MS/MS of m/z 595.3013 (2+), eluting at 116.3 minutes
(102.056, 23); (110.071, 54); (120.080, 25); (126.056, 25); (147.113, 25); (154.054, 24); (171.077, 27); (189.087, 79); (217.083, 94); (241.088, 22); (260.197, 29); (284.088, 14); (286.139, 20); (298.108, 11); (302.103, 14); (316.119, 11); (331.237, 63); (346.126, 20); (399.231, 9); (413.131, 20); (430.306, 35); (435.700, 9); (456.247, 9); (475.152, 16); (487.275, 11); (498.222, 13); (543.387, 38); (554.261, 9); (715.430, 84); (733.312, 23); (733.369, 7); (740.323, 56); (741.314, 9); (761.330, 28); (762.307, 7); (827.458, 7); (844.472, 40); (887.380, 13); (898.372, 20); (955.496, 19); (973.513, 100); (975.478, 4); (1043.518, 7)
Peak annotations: 147.113 [y1]; 260.197 [y2]; 331.237 [y3]; 430.306 [y4]; 543.387 [y5]; 715.430 [y7]; 844.472 [y8]; 973.513 [y9]; 217.083 [b2]; 346.126 [b3]; 827.458 [y8-NH3]; 955.496 [y9-H2O]; 189.087 [a2]; 286.139 [int(GDI)]; 102.056 [imm. E]
First choice: SEEEGDIVALK
Match confidence: 99%
Runners-up: none in contention
Chemical formula: C50H84N12O21
Precursor mass error: +0.5 ppm
Intensity explained: 58%
Backbone bonds with an ion: 8 of 10
Order not shown by the fragments: S1-E2, G5-D6

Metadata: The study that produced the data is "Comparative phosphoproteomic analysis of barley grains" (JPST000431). Experimental condition: organism: Hordeum vulgare; material: seed embryo; extract: phosphopeptide enrichment (HAMMOC). Enzymatic digestion was performed using trypsin. Spectra from TripleTOF 5600.